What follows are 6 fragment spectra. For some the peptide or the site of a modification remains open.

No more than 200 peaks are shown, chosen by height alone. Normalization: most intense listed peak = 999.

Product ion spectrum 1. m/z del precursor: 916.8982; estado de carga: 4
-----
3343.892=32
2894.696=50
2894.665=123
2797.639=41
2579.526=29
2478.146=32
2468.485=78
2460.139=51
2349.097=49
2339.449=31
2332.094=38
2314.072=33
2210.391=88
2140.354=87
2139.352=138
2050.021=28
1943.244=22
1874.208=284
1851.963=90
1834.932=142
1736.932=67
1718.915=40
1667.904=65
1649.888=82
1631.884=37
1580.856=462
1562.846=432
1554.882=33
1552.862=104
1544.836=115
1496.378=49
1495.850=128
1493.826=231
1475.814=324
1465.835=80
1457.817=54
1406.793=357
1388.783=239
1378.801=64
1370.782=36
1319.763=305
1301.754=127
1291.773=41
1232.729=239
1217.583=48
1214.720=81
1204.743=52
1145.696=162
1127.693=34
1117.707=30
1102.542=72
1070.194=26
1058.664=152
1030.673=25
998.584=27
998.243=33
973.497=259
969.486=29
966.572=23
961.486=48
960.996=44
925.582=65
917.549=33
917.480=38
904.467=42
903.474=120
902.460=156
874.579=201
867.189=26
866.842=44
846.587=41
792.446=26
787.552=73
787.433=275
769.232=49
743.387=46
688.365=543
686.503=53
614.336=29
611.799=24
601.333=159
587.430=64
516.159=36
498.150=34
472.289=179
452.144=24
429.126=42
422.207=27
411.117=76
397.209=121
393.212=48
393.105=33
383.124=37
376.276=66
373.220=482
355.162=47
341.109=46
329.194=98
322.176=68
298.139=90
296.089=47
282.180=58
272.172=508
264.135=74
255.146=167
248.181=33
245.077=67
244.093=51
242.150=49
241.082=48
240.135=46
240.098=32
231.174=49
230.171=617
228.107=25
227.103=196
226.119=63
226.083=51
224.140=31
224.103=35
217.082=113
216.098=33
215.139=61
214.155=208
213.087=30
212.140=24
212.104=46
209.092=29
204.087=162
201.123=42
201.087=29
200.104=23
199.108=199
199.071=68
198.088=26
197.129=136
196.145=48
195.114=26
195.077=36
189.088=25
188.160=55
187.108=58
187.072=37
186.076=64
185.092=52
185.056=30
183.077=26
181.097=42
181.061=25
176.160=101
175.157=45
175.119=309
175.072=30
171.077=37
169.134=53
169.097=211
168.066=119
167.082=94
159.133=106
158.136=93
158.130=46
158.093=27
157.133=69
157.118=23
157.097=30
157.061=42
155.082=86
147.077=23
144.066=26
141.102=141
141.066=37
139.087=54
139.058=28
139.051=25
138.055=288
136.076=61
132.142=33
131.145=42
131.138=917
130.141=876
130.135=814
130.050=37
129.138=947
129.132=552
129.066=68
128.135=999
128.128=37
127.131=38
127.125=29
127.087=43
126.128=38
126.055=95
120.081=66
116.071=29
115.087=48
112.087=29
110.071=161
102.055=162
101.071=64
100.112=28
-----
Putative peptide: [TMT6plex]-K[TMT6plex]VTSPSSSSSSSSS[Phospho]DS[Phospho]ESDDEADVSEVTPR (30%); [TMT6plex]-K[TMT6plex]VTSPSSSSSSSSS[Phospho]DSES[Phospho]DDEADVSEVTPR (25%); [TMT6plex]-K[TMT6plex]VTSPSSSSSSSSSDS[Phospho]ES[Phospho]DDEADVSEVTPR (20%); [TMT6plex]-K[TMT6plex]VTSPSSSSSSSS[Phospho]SDS[Phospho]ESDDEADVSEVTPR (5%)
The peaks do not settle the modification site.
Protein's organism: Homo sapiens
Identified fragments (best match): imm. E at 102.055; imm. R-NH3 at 112.087; tag reporter at 126.128; tag reporter at 127.125; tag reporter at 127.131; tag reporter at 128.128; tag reporter at 128.135; tag reporter at 129.132; tag reporter at 129.138; tag reporter at 130.135; tag reporter at 130.141; tag reporter at 131.138; tag reporter at 131.145; tag reporter iso1 at 132.142; int(SS-CO) at 147.077; int(SS-H2O) at 157.061; int(SP-CO) at 157.097; y(1)-NH3 at 158.093; int(SP-H2O) at 167.082; int(VS-H2O) at 169.097; int(TS-H2O) at 171.077; int(SS) at 175.072; y(1) at 175.119; int(TP-H2O) at 181.097; int(EA-H2O) at 183.077; int(SP) at 185.092; int(AD) at 187.072; int(VS) at 187.108; int(TS) at 189.088; int(ES-H2O) at 199.071; int(TP) at 199.108; int(EA) at 201.087; int(VT) at 201.123; int(ES) at 217.082; cleaved tag at 230.171; cleaved tag iso1 at 231.174; int(DE) at 245.077; y(2)-NH3 at 255.146; y(2) at 272.172; y(3) at 373.220; y(4) at 472.289; b(1) at 587.430; y(5) at 601.333; b(2) at 686.503; y(6) at 688.365; y(7) at 787.433; b(3) at 787.552; a(4) at 846.587; b(4) at 874.579; y(8) at 902.460; y(9) at 973.497; a(6) at 1030.673; b(6) at 1058.664; y(10) at 1102.542; a(7) at 1117.707; b(7)-H2O at 1127.693; b(7) at 1145.696; b(8)-H2O at 1214.720; b(8) at 1232.729; a(9) at 1291.773; b(9)-H2O at 1301.754; b(9) at 1319.763; a(10) at 1378.801; b(10)-H2O at 1388.783; b(10) at 1406.793; a(11) at 1465.835; b(11)-H2O at 1475.814; b(11) at 1493.826; a(12) at 1552.862; b(12)-H2O at 1562.846; b(12) at 1580.856; b(13)-H2O at 1649.888; b(13) at 1667.904

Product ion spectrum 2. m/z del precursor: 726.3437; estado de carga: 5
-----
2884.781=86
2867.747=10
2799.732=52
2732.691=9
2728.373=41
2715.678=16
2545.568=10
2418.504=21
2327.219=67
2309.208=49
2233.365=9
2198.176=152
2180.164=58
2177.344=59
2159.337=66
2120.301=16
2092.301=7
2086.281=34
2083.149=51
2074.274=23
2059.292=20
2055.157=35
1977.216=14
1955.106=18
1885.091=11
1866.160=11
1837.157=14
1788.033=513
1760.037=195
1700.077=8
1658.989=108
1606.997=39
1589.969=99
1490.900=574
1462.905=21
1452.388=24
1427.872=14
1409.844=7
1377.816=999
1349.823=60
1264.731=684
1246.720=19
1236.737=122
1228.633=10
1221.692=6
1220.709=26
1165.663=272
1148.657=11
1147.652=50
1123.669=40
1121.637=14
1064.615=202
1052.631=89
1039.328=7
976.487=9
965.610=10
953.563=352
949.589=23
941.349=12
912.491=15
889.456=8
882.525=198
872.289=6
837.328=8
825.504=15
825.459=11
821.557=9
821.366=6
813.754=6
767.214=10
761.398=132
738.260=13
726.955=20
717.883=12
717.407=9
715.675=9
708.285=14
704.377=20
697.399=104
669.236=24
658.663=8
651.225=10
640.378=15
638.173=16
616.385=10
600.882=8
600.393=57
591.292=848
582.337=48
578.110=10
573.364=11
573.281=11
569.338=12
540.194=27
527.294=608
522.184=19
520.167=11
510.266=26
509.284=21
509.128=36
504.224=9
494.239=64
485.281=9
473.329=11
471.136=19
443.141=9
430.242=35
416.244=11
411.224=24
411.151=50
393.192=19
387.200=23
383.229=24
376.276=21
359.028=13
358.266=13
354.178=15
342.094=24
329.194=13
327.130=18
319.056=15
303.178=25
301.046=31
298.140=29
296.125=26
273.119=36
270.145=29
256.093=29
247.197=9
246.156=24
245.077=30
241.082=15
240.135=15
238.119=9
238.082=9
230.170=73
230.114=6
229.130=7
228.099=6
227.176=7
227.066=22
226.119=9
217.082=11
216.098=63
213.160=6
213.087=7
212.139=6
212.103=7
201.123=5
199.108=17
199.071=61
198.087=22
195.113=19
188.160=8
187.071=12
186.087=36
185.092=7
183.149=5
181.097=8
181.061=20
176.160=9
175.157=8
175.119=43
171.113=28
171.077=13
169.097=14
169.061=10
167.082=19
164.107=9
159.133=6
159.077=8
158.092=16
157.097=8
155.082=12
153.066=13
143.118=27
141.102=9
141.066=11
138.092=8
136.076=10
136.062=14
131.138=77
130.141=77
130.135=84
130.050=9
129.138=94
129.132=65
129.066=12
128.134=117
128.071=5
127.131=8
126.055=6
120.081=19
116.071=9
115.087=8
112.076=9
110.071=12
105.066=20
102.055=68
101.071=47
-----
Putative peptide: [TMT6plex]-TFNK[TMT6plex]DTVIIVS[Phospho]EPSEDEES[Phospho]QGLPTM[Oxidation]AR (75%); [TMT6plex]-TFNK[TMT6plex]DTVIIVS[Phospho]EPS[Phospho]EDEESQGLPTM[Oxidation]AR (20%); [TMT6plex]-TFNK[TMT6plex]DTVIIVSEPS[Phospho]EDEES[Phospho]QGLPTM[Oxidation]AR (5%)
The peaks do not settle the modification site.
Protein's organism: Homo sapiens
Identified fragments (best match): imm. Q at 101.071; imm. E at 102.055; imm. F at 120.081; tag reporter at 127.131; tag reporter at 128.134; tag reporter at 129.132; tag reporter at 129.138; tag reporter at 130.135; tag reporter at 130.141; tag reporter at 131.138; int(GL-CO) at 143.118; int(PS-CO) at 157.097; y(1)-NH3 at 158.092; int(PS-H2O) at 167.082; int(GL) at 171.113; y(1) at 175.119; int(PT-H2O) at 181.097; int(PS) at 185.092; int(QG) at 186.087; int(DT-H2O) at 199.071; int(PT) at 199.108; int(TV) at 201.123; int(VI) at 213.160; int(DT) at 217.082; int(ED-H2O) at 227.066; int(II) at 227.176; y(2)-NH3 at 229.130; cleaved tag at 230.170; int(ED) at 245.077; y(2) at 246.156; y(3)-CH4SO at 329.194; y(3) at 393.192; y(4)-CH4SO at 430.242; y(4) at 494.239; y(5)-CH4SO at 527.294; y(5)-H2O at 573.281; y(5) at 591.292; y(6)-CH4SO at 640.378; y(7)-CH4SO at 697.399; y(6) at 704.377; y(7) at 761.398; y(8)-CH4SO at 825.459; y(8) at 889.456; b(4) at 949.589; b(5) at 1064.615; b(6)-H2O at 1147.652; b(6)-H2O iso1 at 1148.657; b(6) at 1165.663; a(7) at 1236.737; b(7)-H2O at 1246.720; b(7) at 1264.731; a(8) at 1349.823; b(8) at 1377.816; a(9) at 1462.905; b(9) at 1490.900; b(10) at 1589.969; b(11)-H3PO4 at 1658.989; b(12)-H3PO4 at 1788.033; b(13)-H3PO4 at 1885.091

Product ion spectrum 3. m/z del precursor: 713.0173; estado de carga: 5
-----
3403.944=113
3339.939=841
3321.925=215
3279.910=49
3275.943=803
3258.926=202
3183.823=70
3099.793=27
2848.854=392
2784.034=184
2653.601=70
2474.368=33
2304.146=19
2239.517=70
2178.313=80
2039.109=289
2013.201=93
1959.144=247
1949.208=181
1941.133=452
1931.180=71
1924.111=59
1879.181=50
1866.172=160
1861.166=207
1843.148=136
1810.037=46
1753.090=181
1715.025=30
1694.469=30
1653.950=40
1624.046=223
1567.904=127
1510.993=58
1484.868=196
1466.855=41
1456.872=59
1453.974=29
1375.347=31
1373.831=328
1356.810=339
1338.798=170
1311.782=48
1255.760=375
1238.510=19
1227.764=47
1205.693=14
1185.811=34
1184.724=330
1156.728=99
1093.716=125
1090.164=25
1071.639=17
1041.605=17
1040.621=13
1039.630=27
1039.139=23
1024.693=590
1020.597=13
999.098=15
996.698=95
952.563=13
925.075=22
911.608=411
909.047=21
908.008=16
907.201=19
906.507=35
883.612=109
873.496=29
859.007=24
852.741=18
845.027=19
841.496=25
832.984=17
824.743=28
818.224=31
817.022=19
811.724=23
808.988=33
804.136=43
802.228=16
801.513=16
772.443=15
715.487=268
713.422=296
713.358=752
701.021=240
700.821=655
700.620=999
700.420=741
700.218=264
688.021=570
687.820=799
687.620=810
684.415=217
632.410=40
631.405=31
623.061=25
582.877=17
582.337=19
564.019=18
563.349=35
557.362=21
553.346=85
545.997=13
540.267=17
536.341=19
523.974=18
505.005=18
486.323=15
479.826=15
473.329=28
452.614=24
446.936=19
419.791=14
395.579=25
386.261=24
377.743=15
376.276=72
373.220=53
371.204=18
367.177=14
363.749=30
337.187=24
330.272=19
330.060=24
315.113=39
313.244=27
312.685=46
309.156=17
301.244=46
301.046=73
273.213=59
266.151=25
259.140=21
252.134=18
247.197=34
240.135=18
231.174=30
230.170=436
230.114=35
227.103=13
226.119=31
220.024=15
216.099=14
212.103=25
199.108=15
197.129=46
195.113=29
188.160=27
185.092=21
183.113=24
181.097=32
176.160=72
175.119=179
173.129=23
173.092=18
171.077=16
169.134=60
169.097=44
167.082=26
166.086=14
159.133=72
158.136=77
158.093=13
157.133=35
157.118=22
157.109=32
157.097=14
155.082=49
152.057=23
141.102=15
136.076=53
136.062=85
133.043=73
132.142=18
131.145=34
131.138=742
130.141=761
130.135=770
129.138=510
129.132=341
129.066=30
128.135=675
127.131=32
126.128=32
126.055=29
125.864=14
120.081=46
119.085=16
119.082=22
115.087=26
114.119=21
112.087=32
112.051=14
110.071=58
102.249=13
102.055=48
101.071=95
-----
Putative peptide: [TMT6plex]-AGK[TMT6plex]PVIC[Carbamidomethyl]ATQM[Oxidation]LESM[Oxidation]IK[TMT6plex]K[TMT6plex]PRPTR (99%)
Elemental formula: C144[13C]16H278N38[15N]4O41S3
Error: -1.1 ppm
Bond coverage: 12 of 22
Protein's organism: Homo sapiens
Identified fragments: imm. Q at 101.071; imm. E at 102.055; imm. R-NH3 at 112.087; tag reporter at 126.128; tag reporter at 127.131; tag reporter at 128.135; tag reporter at 129.132; tag reporter at 129.138; tag reporter at 130.135; tag reporter at 130.141; tag reporter at 131.138; tag reporter at 131.145; tag reporter iso1 at 132.142; imm. C(cam) at 133.043; y(1)-H2O at 157.109; y(1)-NH3 at 158.093; y(1) at 175.119; cleaved tag at 230.170; cleaved tag iso1 at 231.174; y(2)-NH3 at 259.140; a(1) at 273.213; y(3) at 373.220; y(10)^3 at 563.349; precursor-CH4SO^5 at 700.218; precursor-CH4SO^5 iso1 at 700.420; precursor-CH4SO^5 iso2 at 700.620; precursor-CH4SO^5 iso3 at 700.821; b(3) at 715.487; a(5) at 883.612; y(11)^2 at 909.047; b(5) at 911.608; a(6) at 996.698; b(6) at 1024.693; a(7) at 1156.728; b(7) at 1184.724; a(8) at 1227.764; b(8) at 1255.760; b(9)-H2O at 1338.798; b(9) at 1356.810; y(8) at 1453.974; a(10) at 1456.872; b(10)-H2O at 1466.855; b(10) at 1484.868; b(11)-CH4SO at 1567.904; y(10)-CH4SO at 1624.046; y(11)-CH4SO at 1753.090; b(13)-CH4SO at 1810.037; y(12)-CH4SO at 1866.172; y(13)-CH4SO at 2013.201

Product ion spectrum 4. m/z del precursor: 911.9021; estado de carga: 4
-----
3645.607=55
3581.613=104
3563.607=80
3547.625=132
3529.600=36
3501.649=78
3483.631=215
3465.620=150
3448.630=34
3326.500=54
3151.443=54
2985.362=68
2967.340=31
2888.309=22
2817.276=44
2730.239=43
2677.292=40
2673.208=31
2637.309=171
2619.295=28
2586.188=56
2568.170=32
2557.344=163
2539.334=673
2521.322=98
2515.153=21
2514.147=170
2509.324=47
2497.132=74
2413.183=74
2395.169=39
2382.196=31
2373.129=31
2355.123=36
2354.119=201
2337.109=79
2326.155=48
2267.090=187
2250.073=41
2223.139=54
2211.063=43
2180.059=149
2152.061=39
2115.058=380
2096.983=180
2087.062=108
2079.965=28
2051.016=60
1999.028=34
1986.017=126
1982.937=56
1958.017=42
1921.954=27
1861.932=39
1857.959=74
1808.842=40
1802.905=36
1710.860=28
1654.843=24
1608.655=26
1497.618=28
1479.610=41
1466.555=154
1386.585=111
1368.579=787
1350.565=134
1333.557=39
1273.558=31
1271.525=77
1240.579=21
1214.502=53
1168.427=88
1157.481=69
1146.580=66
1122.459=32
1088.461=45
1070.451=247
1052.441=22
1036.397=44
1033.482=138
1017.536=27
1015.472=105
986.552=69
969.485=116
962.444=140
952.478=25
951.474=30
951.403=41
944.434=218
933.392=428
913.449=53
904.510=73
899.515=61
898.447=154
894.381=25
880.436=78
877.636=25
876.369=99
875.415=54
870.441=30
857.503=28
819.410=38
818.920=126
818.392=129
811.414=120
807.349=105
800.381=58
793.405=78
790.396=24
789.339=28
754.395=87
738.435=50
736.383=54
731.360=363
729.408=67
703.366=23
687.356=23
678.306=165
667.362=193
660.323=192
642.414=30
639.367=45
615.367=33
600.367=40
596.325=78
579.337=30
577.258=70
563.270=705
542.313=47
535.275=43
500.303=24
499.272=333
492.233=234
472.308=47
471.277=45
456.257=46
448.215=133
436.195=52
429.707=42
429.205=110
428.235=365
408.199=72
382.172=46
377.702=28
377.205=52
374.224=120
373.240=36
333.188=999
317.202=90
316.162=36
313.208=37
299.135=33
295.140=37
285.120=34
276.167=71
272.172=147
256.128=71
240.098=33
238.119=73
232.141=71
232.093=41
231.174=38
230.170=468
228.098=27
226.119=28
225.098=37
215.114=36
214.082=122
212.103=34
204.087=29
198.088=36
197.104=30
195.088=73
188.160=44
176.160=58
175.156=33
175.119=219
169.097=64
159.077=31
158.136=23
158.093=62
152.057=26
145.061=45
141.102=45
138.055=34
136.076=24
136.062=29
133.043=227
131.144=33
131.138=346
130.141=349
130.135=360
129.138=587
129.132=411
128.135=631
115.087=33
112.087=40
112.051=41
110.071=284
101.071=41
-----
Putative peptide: [TMT6plex]-M[Oxidation]DAPASGSAC[Carbamidomethyl]SGLNK[TMT6plex]QEPGGSHGS[Phospho]ETEDTGR (99%)
Elemental formula: C136[13C]8H233N42[15N]2O60PS2
Error: -3.5 ppm
Bond coverage: 19 of 30
Protein's organism: Homo sapiens
Identified fragments: imm. Q at 101.071; imm. H at 110.071; imm. R-NH3 at 112.087; tag reporter at 128.135; tag reporter at 129.132; tag reporter at 129.138; tag reporter at 130.135; tag reporter at 130.141; tag reporter at 131.138; tag reporter at 131.144; imm. C(cam) at 133.043; int(AP-CO) at 141.102; int(SG) at 145.061; y(1)-NH3 at 158.093; int(AS) at 159.077; int(AP) at 169.097; y(1) at 175.119; int(HG) at 195.088; int(SH-CO) at 197.104; int(PGG) at 212.103; int(SGS-H2O) at 214.082; y(2)-NH3 at 215.114; int(SH) at 225.098; cleaved tag at 230.170; cleaved tag iso1 at 231.174; int(SGS) at 232.093; y(2) at 232.141; int(PAS-H2O) at 238.119; int(PAS) at 256.128; int(PGGS) at 299.135; y(3)-NH3 at 316.162; y(3) at 333.188; b(1) at 377.205; b(2)-CH4SO at 428.235; int(PGGSH) at 436.195; y(4) at 448.215; int(NK[TMT6plex]) at 472.308; b(2) at 492.233; b(3)-CH4SO at 499.272; a(3) at 535.275; b(3) at 563.270; y(5) at 577.258; b(4)-CH4SO at 596.325; int(NK[TMT6plex]Q) at 600.367; int(K[TMT6plex]QE) at 615.367; int(GLNK[TMT6plex]) at 642.414; b(4) at 660.323; b(5)-CH4SO at 667.362; y(6) at 678.306; a(5) at 703.366; int(NK[TMT6plex]QE) at 729.408; b(5) at 731.360; b(6)-CH4SO at 754.395; y(7)-H2O at 789.339; a(6) at 790.396; b(6)-H2O at 800.381; y(7) at 807.349; b(7)-CH4SO at 811.414; b(6) at 818.392; b(7) at 875.415; y(8)-H3PO4 at 876.369; b(8)-CH4SO at 898.447; y(9)-H3PO4 at 933.392; b(8)-H2O at 944.434; b(8) at 962.444; b(9)-CH4SO at 969.485; b(9)-H2O at 1015.472; b(9) at 1033.482; y(10)-H3PO4 at 1070.451; y(10) at 1168.427; y(12)-H3PO4 at 1214.502; y(13)-H3PO4 at 1271.525; y(14)-H3PO4 at 1368.579; y(14) at 1466.555; y(15)-H3PO4 at 1497.618; b(15)-CH4SO at 1857.959; b(15) at 1921.954; y(17)-H3PO4 at 1982.937; b(16)-CH4SO at 1986.017; y(18)-H3PO4 at 2096.983; b(17)-CH4SO at 2115.058; y(20)-H3PO4 at 2267.090; b(20)-CH4SO at 2326.155; y(21)-H3PO4 at 2354.119; y(21)-H3PO4 iso1 at 2355.123; b(20)-NH3 at 2373.129; b(21)-CH4SO at 2413.183; y(22)-H3PO4 at 2514.147; y(22)-H3PO4 iso1 at 2515.153

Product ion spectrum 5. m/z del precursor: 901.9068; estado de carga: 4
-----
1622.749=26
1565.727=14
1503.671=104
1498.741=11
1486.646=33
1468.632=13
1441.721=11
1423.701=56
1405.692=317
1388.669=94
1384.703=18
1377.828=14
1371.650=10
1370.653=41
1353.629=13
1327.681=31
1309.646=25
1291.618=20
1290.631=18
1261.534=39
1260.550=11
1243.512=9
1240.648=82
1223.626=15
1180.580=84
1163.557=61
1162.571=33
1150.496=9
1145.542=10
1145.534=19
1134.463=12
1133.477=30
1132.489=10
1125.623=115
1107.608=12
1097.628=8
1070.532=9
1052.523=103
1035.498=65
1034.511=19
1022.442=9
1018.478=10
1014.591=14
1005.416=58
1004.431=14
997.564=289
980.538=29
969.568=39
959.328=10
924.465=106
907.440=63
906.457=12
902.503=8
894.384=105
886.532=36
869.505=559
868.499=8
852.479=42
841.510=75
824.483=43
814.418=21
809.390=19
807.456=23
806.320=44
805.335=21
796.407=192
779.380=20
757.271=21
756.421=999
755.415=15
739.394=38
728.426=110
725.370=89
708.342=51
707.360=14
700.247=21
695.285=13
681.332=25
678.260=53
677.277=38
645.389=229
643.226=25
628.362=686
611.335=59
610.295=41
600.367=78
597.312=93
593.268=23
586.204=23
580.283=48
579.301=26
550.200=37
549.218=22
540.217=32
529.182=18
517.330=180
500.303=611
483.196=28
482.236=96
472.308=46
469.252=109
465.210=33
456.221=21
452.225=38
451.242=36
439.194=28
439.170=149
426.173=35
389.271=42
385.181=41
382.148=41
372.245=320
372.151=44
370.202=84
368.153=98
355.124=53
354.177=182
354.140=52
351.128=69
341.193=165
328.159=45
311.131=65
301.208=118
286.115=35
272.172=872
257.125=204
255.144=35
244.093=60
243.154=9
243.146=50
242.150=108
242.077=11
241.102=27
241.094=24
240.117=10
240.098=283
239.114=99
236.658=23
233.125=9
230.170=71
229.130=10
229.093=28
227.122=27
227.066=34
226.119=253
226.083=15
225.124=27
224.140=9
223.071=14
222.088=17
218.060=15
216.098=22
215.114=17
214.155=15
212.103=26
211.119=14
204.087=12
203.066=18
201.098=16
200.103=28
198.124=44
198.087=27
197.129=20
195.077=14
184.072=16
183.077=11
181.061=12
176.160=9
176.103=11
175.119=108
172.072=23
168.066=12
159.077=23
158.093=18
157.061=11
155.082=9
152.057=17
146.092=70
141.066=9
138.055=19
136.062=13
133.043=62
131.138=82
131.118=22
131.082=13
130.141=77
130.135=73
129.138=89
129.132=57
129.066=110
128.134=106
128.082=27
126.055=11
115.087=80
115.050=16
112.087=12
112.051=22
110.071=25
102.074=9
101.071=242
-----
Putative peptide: [TMT6plex]-AAQQQLQQDSGGGGGGGGTGC[Carbamidomethyl]PQQQQAQQQS[Phospho]PR (99%)
Elemental formula: C136[13C]4H228N50[15N]O57PS
Error: -2.6 ppm
Bond coverage: 21 of 32
Protein's organism: Homo sapiens
Identified fragments: imm. Q at 101.071; imm. Q iso1 at 102.074; imm. R-NH3 at 112.087; int(GG) at 115.050; tag reporter at 128.134; tag reporter at 129.132; tag reporter at 129.138; tag reporter at 130.135; tag reporter at 130.141; int(GT-CO) at 131.082; tag reporter at 131.138; imm. C(cam) at 133.043; int(GT-H2O) at 141.066; y(1)-NH3 at 158.093; int(GT) at 159.077; int(GGG) at 172.072; y(1) at 175.119; int(GGT-H2O) at 198.087; int(PQ-CO) at 198.124; int(AQ) at 200.103; int(DS) at 203.066; int(QL-CO) at 214.155; int(GGT) at 216.098; int(GC[Carbamidomethyl]) at 218.060; int(PQ) at 226.119; int(PQ) iso1 at 227.122; int(GGGG) at 229.093; int(QQ-CO) at 229.130; cleaved tag at 230.170; int(QL) at 242.150; int(QL) iso1 at 243.154; int(QD) at 244.093; y(2)-NH3 at 255.144; int(QQ) at 257.125; y(2) at 272.172; b(1) at 301.208; y(3)-H3PO4 at 341.193; int(PQQ) at 354.177; int(QQD) at 372.151; b(2) at 372.245; int(QQQ) at 385.181; y(3) at 439.170; int(AQQQ) at 456.221; y(4)-H3PO4 at 469.252; a(3) at 472.308; int(PQQQ) at 482.236; b(3) at 500.303; y(4)-H2O at 549.218; y(4)-NH3 at 550.200; y(5)-H3PO4 at 597.312; a(4) at 600.367; int(PQQQQ) at 610.295; b(4)-NH3 at 611.335; b(4) at 628.362; y(5)-H2O at 677.277; y(5)-NH3 at 678.260; int(PQQQQA) at 681.332; y(5) at 695.285; y(6)-H3PO4 at 725.370; a(5) at 728.426; b(5)-NH3 at 739.394; b(5) at 756.421; y(7)-H3PO4 at 796.407; y(6)-H2O at 805.335; y(6)-NH3 at 806.320; a(6) at 841.510; b(6)-NH3 at 852.479; b(6) at 869.505; y(7) at 894.384; y(8)-H3PO4 at 924.465; a(7) at 969.568; b(7)-NH3 at 980.538; b(7) at 997.564; y(8)-H2O at 1004.431; y(8)-NH3 at 1005.416; y(8) at 1022.442; y(9)-H3PO4 at 1052.523; a(8) at 1097.628; b(8)-H2O at 1107.608; b(8) at 1125.623; y(9)-H2O at 1132.489; y(9)-NH3 at 1133.477; y(9) at 1150.496; y(10)-H3PO4 at 1180.580; b(9)-NH3 at 1223.626; b(9) at 1240.648; y(10)-H2O at 1260.550; y(10)-NH3 at 1261.534; b(10) at 1327.681; b(11) at 1384.703; y(12)-H3PO4 at 1405.692; b(12)-H2O at 1423.701; b(12) at 1441.721; y(12)-NH3 at 1486.646; b(13) at 1498.741; y(12) at 1503.671; y(13)-H3PO4 at 1565.727; y(14)-H3PO4 at 1622.749

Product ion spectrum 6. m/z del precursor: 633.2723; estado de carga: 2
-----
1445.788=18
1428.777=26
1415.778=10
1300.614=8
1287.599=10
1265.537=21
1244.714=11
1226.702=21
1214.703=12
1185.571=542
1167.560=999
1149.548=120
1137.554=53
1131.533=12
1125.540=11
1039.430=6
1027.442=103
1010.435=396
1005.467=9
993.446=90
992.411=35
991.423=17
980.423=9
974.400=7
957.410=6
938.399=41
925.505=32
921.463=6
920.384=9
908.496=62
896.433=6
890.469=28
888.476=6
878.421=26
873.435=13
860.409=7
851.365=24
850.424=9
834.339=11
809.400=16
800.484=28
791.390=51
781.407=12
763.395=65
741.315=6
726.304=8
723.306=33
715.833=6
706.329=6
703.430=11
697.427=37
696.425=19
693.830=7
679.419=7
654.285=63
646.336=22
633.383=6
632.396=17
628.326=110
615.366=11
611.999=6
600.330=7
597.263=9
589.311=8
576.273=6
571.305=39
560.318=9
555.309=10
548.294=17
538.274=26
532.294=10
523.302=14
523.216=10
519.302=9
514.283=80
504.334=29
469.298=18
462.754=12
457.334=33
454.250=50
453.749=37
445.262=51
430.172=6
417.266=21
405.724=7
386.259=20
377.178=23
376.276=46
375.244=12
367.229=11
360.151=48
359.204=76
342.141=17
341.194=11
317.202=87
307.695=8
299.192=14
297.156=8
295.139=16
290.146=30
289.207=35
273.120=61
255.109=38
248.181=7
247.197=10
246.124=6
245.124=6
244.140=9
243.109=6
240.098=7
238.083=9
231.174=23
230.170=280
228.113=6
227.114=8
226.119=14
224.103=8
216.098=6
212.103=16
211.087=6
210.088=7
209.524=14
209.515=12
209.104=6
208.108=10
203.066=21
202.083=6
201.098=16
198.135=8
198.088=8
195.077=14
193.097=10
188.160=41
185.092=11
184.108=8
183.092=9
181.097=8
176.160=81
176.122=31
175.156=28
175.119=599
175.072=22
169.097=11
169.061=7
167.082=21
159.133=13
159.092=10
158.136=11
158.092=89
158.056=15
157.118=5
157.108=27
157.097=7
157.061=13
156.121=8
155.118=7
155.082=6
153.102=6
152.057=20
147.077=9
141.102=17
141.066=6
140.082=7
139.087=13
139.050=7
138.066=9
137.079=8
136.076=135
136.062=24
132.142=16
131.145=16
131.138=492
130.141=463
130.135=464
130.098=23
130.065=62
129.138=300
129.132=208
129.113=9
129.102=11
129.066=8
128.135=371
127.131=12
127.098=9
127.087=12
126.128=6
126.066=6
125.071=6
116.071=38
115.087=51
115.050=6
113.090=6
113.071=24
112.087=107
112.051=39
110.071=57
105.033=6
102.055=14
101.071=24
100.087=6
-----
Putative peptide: [TMT6plex]-SQS[Phospho]GGYSDR (99%)
Elemental formula: C45[13C]4H78N14[15N]O22P
Error: +1.0 ppm
Bond coverage: 8 of 8
Protein's organism: Homo sapiens
Identified fragments: imm. Q at 101.071; imm. R-NH3 at 112.087; imm. R-NH3 iso1 at 113.090; tag reporter at 126.128; tag reporter at 127.131; tag reporter at 128.135; imm. R at 129.113; tag reporter at 129.132; tag reporter at 129.138; tag reporter at 130.135; tag reporter at 130.141; tag reporter at 131.138; tag reporter at 131.145; tag reporter iso1 at 132.142; imm. Y at 136.076; imm. Y iso1 at 137.079; y(1)-H2O at 157.108; y(1)-NH3 at 158.092; y(1) at 175.119; y(1) iso1 at 176.122; cleaved tag at 230.170; cleaved tag iso1 at 231.174; y(2)-NH3 at 273.120; a(1) at 289.207; y(2) at 290.146; b(1) at 317.202; y(3)-NH3 at 360.151; y(3) at 377.178; a(2) at 417.266; b(2) at 445.262; b(3)-H3PO4 at 514.283; y(4)-NH3 at 523.216; b(4)-H3PO4 at 571.305; y(5) at 597.263; b(5)-H3PO4 at 628.326; y(6) at 654.285; y(7)-H3PO4 at 723.306; b(5) at 726.304; b(6)-H3PO4 at 791.390; y(8)-H3PO4 at 851.365; b(7)-H3PO4 at 878.421; b(8)-H3PO4 at 993.446; precursor at 1265.537

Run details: Sampled organism(s): Homo sapiens. The digesting enzyme was trypsin. Instrument for these spectra: Q Exactive HF-X. Where isotope peaks gave a fragment's charge, it was converted to its singly charged m/z.